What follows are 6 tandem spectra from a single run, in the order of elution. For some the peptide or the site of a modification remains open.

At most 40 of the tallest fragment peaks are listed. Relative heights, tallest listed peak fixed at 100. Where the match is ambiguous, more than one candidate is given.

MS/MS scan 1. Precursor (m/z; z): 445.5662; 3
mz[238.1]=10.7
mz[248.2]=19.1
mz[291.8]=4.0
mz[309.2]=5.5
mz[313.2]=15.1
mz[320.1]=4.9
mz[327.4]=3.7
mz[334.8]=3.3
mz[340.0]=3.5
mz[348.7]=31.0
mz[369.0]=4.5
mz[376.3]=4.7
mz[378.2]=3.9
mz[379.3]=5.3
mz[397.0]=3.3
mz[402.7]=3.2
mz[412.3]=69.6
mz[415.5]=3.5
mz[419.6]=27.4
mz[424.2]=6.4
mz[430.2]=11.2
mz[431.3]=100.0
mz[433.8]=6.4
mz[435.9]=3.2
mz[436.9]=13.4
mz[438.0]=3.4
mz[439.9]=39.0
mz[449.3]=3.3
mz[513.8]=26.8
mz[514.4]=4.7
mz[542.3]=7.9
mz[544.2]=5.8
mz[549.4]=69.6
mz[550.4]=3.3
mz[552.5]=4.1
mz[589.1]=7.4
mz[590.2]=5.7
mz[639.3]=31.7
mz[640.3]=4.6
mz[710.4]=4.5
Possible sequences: no confident match

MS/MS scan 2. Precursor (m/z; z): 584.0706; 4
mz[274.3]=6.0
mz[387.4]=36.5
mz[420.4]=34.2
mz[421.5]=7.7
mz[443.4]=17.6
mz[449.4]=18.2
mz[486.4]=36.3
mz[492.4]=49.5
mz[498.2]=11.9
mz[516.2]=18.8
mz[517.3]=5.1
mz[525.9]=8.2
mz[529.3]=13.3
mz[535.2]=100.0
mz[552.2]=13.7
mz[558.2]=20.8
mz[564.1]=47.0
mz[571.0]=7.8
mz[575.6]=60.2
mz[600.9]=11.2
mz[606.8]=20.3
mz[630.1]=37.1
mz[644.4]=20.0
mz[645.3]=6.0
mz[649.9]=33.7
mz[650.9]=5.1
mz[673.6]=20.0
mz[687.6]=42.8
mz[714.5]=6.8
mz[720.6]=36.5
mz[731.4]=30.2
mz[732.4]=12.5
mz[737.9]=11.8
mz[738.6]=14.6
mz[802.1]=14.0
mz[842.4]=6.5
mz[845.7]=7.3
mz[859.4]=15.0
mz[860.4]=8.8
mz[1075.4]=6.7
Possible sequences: unknown

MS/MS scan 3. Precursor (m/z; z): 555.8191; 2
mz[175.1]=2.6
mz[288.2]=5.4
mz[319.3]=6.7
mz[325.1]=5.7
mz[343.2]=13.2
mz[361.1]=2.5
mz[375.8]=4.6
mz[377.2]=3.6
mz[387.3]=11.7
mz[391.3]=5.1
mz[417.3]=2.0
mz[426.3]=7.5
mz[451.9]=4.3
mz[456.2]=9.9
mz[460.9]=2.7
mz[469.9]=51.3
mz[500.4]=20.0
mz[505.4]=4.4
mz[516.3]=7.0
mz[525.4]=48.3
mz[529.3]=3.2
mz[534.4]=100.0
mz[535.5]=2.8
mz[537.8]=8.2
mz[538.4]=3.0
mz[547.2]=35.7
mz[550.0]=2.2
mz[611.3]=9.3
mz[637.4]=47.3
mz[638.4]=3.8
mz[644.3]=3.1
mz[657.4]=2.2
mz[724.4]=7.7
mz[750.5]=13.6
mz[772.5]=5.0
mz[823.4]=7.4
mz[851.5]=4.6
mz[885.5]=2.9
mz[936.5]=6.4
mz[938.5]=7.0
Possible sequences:
1. [TMT6plex]-LMHDPLR, possible, 45%
2. something unlisted, possible, 55%
Fragment ions:
mz[175.1]=2.6 [y1]
mz[288.2]=5.4 [y2]
mz[319.3]=6.7 [y5(2+)]
mz[325.1]=5.7 [?]
mz[343.2]=13.2 [b1]
mz[361.1]=2.5 [?]
mz[375.8]=4.6 [?]
mz[377.2]=3.6 [?]
mz[387.3]=11.7 [?]
mz[391.3]=5.1 [?]
mz[417.3]=2.0 [?]
mz[426.3]=7.5 [?]
mz[451.9]=4.3 [?]
mz[456.2]=9.9 [b2-H2O]
mz[460.9]=2.7 [?]
mz[469.9]=51.3 [?]
mz[500.4]=20.0 [y4]
mz[505.4]=4.4 [?]
mz[516.3]=7.0 [?]
mz[525.4]=48.3 [?]
mz[529.3]=3.2 [?]
mz[534.4]=100.0 [?]
mz[535.5]=2.8 [?]
mz[537.8]=8.2 [?]
mz[538.4]=3.0 [?]
mz[547.2]=35.7 [prec-H2O(2+)]
mz[550.0]=2.2 [?]
mz[611.3]=9.3 [b3]
mz[637.4]=47.3 [y5]
mz[638.4]=3.8 [y5 13C]
mz[644.3]=3.1 [?]
mz[657.4]=2.2 [?]
mz[724.4]=7.7 [?]
mz[750.5]=13.6 [y6-H2O]
mz[772.5]=5.0 [?]
mz[823.4]=7.4 [b5]
mz[851.5]=4.6 [?]
mz[885.5]=2.9 [?]
mz[936.5]=6.4 [b6]
mz[938.5]=7.0 [?]

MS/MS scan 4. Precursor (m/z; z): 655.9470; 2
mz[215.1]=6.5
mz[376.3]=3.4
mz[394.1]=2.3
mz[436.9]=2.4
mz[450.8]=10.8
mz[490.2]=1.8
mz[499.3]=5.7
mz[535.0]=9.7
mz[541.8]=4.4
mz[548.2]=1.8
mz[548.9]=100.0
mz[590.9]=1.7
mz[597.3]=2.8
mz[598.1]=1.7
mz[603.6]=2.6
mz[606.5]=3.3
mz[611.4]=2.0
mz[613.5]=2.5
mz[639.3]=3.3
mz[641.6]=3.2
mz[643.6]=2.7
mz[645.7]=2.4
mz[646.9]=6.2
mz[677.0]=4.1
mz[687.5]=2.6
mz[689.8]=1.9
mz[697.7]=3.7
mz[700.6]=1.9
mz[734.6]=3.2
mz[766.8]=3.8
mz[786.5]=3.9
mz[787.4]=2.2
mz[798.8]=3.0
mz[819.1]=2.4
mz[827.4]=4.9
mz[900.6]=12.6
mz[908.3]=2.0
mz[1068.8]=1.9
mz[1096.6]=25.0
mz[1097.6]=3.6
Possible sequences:
1. [TMT6plex]-K[TMT6plex]LSLPVPV, likely, 80%
2. something unlisted, unlikely, 20%
Fragment ions:
mz[215.1]=6.5 [y2]
mz[376.3]=3.4 [?]
mz[394.1]=2.3 [?]
mz[436.9]=2.4 [?]
mz[450.8]=10.8 [b4(2+)]
mz[490.2]=1.8 [?]
mz[499.3]=5.7 [?]
mz[535.0]=9.7 [?]
mz[541.8]=4.4 [?]
mz[548.2]=1.8 [?]
mz[548.9]=100.0 [b6(2+)]
mz[590.9]=1.7 [?]
mz[597.3]=2.8 [?]
mz[598.1]=1.7 [?]
mz[603.6]=2.6 [?]
mz[606.5]=3.3 [?]
mz[611.4]=2.0 [y6]
mz[613.5]=2.5 [?]
mz[639.3]=3.3 [?]
mz[641.6]=3.2 [?]
mz[643.6]=2.7 [?]
mz[645.7]=2.4 [?]
mz[646.9]=6.2 [prec-H2O(2+)]
mz[677.0]=4.1 [?]
mz[687.5]=2.6 [?]
mz[689.8]=1.9 [?]
mz[697.7]=3.7 [?]
mz[700.6]=1.9 [b2]
mz[734.6]=3.2 [?]
mz[766.8]=3.8 [?]
mz[786.5]=3.9 [?]
mz[787.4]=2.2 [?]
mz[798.8]=3.0 [?]
mz[819.1]=2.4 [?]
mz[827.4]=4.9 [?]
mz[900.6]=12.6 [b4]
mz[908.3]=2.0 [?]
mz[1068.8]=1.9 [?]
mz[1096.6]=25.0 [b6]
mz[1097.6]=3.6 [b6 13C]

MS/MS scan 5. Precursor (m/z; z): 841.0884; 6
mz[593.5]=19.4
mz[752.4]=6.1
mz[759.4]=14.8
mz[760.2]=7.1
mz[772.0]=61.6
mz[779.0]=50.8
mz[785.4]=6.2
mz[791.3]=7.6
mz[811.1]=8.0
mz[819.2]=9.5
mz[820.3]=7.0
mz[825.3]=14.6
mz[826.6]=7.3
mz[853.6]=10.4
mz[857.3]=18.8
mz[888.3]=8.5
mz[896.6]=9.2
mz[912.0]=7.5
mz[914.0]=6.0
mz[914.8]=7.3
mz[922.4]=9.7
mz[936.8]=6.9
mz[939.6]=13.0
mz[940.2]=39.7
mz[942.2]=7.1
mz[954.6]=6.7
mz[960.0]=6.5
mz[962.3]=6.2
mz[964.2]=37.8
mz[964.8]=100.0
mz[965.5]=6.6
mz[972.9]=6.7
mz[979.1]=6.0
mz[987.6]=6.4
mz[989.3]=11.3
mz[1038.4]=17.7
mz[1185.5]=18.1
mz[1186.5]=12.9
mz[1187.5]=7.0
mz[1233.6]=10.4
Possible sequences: unknown

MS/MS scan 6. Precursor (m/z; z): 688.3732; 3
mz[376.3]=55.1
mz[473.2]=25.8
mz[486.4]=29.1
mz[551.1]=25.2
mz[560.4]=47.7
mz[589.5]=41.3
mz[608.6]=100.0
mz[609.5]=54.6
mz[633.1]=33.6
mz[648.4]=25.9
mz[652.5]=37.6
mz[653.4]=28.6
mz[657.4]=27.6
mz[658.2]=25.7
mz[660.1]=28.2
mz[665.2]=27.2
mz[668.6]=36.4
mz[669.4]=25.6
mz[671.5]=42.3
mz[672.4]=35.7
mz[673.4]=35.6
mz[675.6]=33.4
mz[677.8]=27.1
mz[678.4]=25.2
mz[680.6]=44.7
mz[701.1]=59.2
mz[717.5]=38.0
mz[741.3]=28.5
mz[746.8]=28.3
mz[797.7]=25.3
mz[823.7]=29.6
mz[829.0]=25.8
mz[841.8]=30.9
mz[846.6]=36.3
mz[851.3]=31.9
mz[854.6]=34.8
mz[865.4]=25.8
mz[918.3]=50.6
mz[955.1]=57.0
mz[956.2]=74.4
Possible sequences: not identified

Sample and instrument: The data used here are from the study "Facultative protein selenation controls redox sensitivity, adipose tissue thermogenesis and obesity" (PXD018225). The sample is from Mus musculus. The study developed a mass spectrometric method to detect selenium incorporated into proteins in place of sulfur, focusing on thermogenic adipose tissue in mice. It examined facultative selenocysteine incorporation at cysteine sites such as UCP1 C253 and the effect of dietary selenium supplementation. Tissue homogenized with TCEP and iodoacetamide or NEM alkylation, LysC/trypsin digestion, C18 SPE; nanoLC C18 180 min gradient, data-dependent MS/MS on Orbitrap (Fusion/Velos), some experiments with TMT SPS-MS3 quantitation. Enzyme used for proteolysis: trypsin. Spectra were acquired by CID fragmentation; the instrument was LTQ Orbitrap Velos. Fragment m/z values are accurate only to about 0.5.